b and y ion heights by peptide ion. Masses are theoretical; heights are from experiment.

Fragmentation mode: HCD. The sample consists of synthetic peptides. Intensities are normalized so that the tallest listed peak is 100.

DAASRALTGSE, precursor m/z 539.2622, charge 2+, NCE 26
685.363 [100] [b7],
148.060 [89] [y1],
786.410 [80] [b8],
235.092 [69] [y2],
393.162 [57] [y4],
187.071 [54] [b2],
843.432 [54] [b9],
891.453 [52] [y9],
930.464 [52] [b10],
820.416 [47] [y8],
292.114 [39] [y3],
258.108 [19] [b3],
446.230 [16] [y9(2+)],
572.279 [14] [b6],
501.242 [12] [b5],
465.736 [10] [b10(2+)],
733.384 [9] [y7],
393.709 [7] [b8(2+)],
422.220 [7] [b9(2+)],
506.246 [6] [y5],
345.140 [4] [b4],
577.283 [4] [y6],
343.185 [2] [b7(2+)],
481.749 [2] [y10(2+)]

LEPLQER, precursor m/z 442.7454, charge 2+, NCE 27
321.682 [100] [y5(2+)],
642.357 [100] [y5],
243.134 [24] [b2],
432.220 [14] [y3],
545.304 [10] [y4],
175.119 [3] [y1],
304.162 [2] [y2],
771.400 [2] [y6]

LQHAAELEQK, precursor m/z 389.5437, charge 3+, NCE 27
517.298 [100] [y4],
650.326 [77] [b6],
275.171 [63] [y2],
379.209 [56] [b3],
788.415 [56] [y7],
646.341 [55] [y5],
521.283 [47] [b5],
404.214 [44] [y3],
147.113 [40] [y1],
450.246 [39] [b4],
463.241 [37] [y8(2+)],
717.378 [37] [y6],
259.153 [21] [y4(2+)],
325.666 [21] [b6(2+)],
763.410 [15] [b7],
225.627 [13] [b4(2+)],
527.270 [11] [y9(2+)],
261.145 [10] [b5(2+)],
242.150 [6] [b2],
892.452 [6] [b8],
190.108 [5] [b3(2+)],
382.208 [5] [b7(2+)]